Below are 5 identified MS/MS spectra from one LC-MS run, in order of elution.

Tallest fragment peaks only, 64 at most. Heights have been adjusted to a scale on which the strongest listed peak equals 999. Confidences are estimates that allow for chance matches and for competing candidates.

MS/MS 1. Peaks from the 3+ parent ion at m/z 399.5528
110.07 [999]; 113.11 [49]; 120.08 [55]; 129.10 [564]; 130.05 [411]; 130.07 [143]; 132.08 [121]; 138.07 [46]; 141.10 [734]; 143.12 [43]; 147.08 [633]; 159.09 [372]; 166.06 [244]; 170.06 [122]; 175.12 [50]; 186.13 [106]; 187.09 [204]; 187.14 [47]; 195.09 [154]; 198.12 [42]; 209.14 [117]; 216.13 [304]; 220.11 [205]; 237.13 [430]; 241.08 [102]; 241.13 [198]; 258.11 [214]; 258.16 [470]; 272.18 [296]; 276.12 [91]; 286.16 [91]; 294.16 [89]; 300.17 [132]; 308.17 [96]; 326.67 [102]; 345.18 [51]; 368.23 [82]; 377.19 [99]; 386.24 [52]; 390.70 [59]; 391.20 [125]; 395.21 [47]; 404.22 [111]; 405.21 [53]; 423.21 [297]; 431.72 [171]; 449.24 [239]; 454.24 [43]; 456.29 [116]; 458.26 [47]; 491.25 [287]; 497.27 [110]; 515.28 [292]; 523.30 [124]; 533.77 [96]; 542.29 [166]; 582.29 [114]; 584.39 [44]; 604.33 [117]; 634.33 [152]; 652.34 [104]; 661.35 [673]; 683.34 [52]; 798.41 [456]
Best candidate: LWVHGLSKEQ
Match probability: 99%
Other candidates: n/a
Molecular formula: C55H85N15O15
Explained intensity: 62%
Peak identities: [(110.07, "immonium H"), (130.05, "y1-NH3"), (147.08, "y1"), (159.09, "immonium W"), (195.09, "int HG"), (198.12, "int SK-H2O"), (209.14, "int VH-CO"), (216.13, "int SK"), (237.13, "int VH"), (258.11, "y2-H2O"), (258.16, "int WV-CO"), (272.18, "a2"), (276.12, "y2"), (286.16, "int WV"), (294.16, "y5-NH3^2"), (300.17, "b2"), (308.17, "int HGL"), (345.18, "int SKE"), (386.24, "int GLSK"), (390.70, "y7-H2O^2"), (391.20, "y7-NH3^2"), (395.21, "int HGLS"), (404.22, "y3"), (423.21, "int WVH"), (449.24, "y8^2"), (458.26, "int LSKE"), (491.25, "y4"), (533.77, "y9-NH3^2"), (542.29, "y9^2"), (604.33, "y5"), (661.35, "y6"), (798.41, "y7")]

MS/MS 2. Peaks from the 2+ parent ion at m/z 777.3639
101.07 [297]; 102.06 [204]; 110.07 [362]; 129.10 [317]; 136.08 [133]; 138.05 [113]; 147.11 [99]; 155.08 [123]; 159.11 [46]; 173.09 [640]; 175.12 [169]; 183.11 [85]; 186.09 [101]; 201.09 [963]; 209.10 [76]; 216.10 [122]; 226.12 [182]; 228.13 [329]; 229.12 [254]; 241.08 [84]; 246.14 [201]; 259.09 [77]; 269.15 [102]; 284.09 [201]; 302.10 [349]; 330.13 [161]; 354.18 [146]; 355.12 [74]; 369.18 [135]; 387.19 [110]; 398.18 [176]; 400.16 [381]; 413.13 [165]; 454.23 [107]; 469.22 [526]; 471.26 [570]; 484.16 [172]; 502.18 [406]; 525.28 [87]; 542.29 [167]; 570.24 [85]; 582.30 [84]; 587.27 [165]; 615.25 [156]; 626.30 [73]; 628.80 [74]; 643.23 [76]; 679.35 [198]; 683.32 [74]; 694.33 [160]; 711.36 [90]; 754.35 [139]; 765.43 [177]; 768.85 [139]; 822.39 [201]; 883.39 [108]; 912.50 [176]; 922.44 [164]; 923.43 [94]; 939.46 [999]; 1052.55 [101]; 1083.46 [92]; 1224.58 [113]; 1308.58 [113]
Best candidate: AEEGDIPYHAPQQV
Match probability: 99%
Other candidates: n/a
Molecular formula: C68H100N18O24
Explained intensity: 70%
Source protein: IQ domain-containing protein N (IQCN, Q9H0B3)
Peak identities: [(101.07, "immonium Q"), (102.06, "immonium E"), (110.07, "immonium H"), (136.08, "immonium Y"), (173.09, "a2"), (201.09, "b2"), (209.10, "int HA"), (226.12, "int PQ"), (228.13, "y2-H2O"), (229.12, "y2-NH3"), (241.08, "int EE-H2O"), (246.14, "y2"), (259.09, "int EE"), (284.09, "int EGD-H2O"), (302.10, "int EGD"), (330.13, "b3"), (354.18, "int PQQ"), (398.18, "int PYH"), (454.23, "y4-NH3"), (469.22, "int PYHA"), (471.26, "y4"), (484.16, "b5-H2O"), (502.18, "b5"), (542.29, "y5"), (587.27, "a6"), (615.25, "b6"), (679.35, "y6"), (768.85, "precursor-NH3^2"), (922.44, "y8-NH3"), (939.46, "y8"), (1052.55, "y9"), (1083.46, "b10"), (1224.58, "y11"), (1308.58, "b12")]

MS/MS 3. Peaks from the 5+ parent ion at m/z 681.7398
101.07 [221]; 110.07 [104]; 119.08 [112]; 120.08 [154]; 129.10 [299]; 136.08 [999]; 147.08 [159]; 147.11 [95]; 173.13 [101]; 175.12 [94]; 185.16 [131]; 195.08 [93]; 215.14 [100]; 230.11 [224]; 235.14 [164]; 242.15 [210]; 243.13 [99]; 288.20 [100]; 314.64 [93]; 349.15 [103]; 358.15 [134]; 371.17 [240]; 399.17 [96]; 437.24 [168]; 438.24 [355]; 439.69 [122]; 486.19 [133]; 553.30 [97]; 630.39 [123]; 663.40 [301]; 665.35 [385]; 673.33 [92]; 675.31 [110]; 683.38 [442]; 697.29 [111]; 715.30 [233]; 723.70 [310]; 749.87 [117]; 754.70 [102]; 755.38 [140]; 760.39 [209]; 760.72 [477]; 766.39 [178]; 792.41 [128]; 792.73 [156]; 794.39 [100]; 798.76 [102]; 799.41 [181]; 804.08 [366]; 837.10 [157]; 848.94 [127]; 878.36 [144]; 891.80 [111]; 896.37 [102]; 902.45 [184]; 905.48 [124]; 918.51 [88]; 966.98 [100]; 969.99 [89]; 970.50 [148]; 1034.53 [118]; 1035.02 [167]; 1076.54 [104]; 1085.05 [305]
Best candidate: TQGGSQSSYVLQTEELVVNKQQRETKN(deam)SHQ
Match probability: 85%
Other candidates: n/a
Molecular formula: C141H230N44O54
Explained intensity: 43%
Source protein: Semenogelin-2 (SEMG2, Q02383)
Peak identities: [(101.07, "immonium Q"), (110.07, "immonium H"), (136.08, "immonium Y"), (147.08, "y1"), (230.11, "b2"), (371.17, "y3"), (486.19, "y4"), (715.30, "b8-H2O"), (723.70, "y18^3"), (749.87, "y12^2"), (766.39, "y19^3"), (799.41, "y13^2"), (804.08, "y20^3"), (837.10, "y21^3"), (848.94, "y14^2"), (878.36, "b9-H2O"), (896.37, "b9"), (905.48, "y15^2"), (969.99, "y16^2"), (1034.53, "y17^2"), (1035.02, "y17^2 isotope"), (1076.54, "y18-NH3^2"), (1085.05, "y18^2")]

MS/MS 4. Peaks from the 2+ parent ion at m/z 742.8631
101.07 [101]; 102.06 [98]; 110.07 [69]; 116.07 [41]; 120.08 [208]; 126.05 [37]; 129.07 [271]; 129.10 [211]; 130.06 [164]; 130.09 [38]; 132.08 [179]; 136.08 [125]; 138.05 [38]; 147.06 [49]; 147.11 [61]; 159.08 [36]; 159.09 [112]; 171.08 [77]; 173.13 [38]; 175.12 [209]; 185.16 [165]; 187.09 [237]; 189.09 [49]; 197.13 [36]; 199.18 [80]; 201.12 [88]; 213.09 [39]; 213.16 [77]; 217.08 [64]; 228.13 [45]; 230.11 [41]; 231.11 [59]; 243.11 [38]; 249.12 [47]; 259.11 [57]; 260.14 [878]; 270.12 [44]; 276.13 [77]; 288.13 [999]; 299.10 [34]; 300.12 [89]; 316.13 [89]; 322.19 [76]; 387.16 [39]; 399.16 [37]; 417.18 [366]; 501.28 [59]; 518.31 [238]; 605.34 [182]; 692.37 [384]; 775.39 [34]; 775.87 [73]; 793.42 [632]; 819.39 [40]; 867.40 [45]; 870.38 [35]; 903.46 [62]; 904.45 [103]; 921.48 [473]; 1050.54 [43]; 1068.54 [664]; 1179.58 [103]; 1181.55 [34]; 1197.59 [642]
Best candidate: TWEFQTSSPVFR
Match probability: 99%
Other candidates: n/a
Molecular formula: C69H97N17O20
Explained intensity: 72%
Source protein: Protein-glutamine gamma-glutamyltransferase 4 (TGM4, P49221)
Peak identities: [(101.07, "immonium Q"), (102.06, "immonium E"), (120.08, "immonium F"), (159.09, "immonium W"), (171.08, "int TS-H2O"), (175.12, "y1"), (189.09, "int TS"), (197.13, "int PV"), (230.11, "int QT"), (260.14, "a2"), (270.12, "b2-H2O"), (276.13, "int FQ"), (288.13, "b2"), (316.13, "int WE"), (322.19, "y2"), (399.16, "b3-H2O"), (417.18, "b3"), (501.28, "y4-NH3"), (518.31, "y4"), (605.34, "y5"), (692.37, "y6"), (793.42, "y7"), (903.46, "y8-H2O"), (904.45, "y8-NH3"), (921.48, "y8"), (1050.54, "y9-H2O"), (1068.54, "y9"), (1179.58, "y10-H2O"), (1197.59, "y10")]

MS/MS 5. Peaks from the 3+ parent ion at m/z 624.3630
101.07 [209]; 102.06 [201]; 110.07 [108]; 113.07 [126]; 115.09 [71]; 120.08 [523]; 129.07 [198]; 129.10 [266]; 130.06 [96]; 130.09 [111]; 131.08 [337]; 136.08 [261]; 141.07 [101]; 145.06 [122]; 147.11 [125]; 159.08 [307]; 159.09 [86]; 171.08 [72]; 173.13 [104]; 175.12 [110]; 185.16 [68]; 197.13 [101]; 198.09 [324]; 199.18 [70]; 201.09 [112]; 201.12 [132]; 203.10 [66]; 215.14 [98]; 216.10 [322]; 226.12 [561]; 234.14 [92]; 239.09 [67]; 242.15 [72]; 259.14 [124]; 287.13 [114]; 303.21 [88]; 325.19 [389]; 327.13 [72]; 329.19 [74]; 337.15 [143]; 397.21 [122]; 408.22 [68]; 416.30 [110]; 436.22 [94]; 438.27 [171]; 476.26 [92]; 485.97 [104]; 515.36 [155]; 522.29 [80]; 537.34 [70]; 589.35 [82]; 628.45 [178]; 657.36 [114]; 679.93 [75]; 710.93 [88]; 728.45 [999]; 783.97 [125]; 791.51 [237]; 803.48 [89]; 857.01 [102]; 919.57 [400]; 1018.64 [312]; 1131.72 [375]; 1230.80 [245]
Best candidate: ASGAEPQVLVQYLVLRK
Match probability: 99%
Other candidates: n/a
Molecular formula: C85H143N23O24
Explained intensity: 70%
Source protein: Putative peptidyl-tRNA hydrolase PTRHD1 (PTRHD1, Q6GMV3)
Peak identities: [(101.07, "immonium Q"), (102.06, "immonium E"), (129.07, "int GA"), (129.10, "y1-H2O"), (130.09, "y1-NH3"), (131.08, "a2"), (136.08, "immonium Y"), (141.07, "b2-H2O"), (145.06, "int SG"), (147.11, "y1"), (159.08, "b2"), (198.09, "b3-H2O"), (201.09, "int AE"), (216.10, "b3"), (226.12, "int PQ"), (259.14, "a4"), (287.13, "b4"), (303.21, "y2"), (325.19, "int PQV"), (416.30, "y3"), (438.27, "int PQVL"), (515.36, "y4"), (537.34, "int PQVLV"), (628.45, "y5"), (679.93, "y11^2"), (728.45, "y12^2"), (783.97, "y13-H2O^2"), (791.51, "y6"), (857.01, "y15^2"), (919.57, "y7"), (1018.64, "y8"), (1131.72, "y9"), (1230.80, "y10")]

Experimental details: The sample was prepared from Homo sapiens. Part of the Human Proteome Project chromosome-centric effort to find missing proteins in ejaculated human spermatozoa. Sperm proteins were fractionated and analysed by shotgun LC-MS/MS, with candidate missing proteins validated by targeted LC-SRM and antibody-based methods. For these spectra the fragmentation method was HCD.